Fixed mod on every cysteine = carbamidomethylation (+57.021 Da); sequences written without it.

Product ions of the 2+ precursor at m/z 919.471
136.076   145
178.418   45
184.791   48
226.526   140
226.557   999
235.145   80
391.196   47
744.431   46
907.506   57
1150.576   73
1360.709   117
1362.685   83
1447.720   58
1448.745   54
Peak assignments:
| m/z | ion |
|---|---|
| 744.431 | y8 |
| 907.506 | y9 |
| 1150.576 | y11 |
| 1360.709 | y13 |
| 1447.720 | y14 |
| 391.196 | b3 |
| 235.145 | a2 |
| 136.076 | imm Y |
Best candidate: YVQSPLNEYAALGGDIK [90%]
Modified residues: none
Theoretical neutral mass: 1836.9258 Da
Matched intensity: 31%
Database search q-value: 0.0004

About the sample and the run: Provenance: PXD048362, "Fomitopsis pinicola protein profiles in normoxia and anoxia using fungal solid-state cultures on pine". Organism of origin: Fomitopsis pinicola. Digestion was done with trypsin. Note that the instrument was Orbitrap Exploris 480.